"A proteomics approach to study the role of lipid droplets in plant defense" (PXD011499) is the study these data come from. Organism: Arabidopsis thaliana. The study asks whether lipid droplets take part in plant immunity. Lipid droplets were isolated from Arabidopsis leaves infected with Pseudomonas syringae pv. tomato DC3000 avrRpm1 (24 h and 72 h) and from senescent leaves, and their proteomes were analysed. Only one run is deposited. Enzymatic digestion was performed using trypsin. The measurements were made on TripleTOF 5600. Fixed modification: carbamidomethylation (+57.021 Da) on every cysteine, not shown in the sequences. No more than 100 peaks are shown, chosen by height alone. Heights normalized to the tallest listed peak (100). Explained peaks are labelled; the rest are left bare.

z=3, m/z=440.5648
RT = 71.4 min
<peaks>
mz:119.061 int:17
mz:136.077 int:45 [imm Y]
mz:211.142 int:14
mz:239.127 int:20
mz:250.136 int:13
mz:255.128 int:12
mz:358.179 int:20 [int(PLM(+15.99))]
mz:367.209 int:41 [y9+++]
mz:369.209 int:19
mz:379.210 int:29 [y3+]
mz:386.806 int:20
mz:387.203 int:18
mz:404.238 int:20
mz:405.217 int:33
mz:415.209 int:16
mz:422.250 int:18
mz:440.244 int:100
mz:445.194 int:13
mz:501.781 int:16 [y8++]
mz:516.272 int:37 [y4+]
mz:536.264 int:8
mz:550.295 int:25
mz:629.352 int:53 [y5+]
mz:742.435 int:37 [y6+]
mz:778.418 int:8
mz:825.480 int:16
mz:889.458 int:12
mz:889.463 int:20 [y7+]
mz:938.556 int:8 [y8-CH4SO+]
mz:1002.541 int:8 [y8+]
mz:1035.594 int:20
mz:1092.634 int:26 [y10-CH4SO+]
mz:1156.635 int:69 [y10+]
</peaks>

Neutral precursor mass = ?
1318.673 Da. Working: subtract the proton mass 1.00728 from the m/z, then multiply by 3.

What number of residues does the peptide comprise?
11 residues long.

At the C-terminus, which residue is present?
Residue: arginine (R).

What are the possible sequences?
YGPLM(+15.99)LLHFGR
ID confidence: almost certain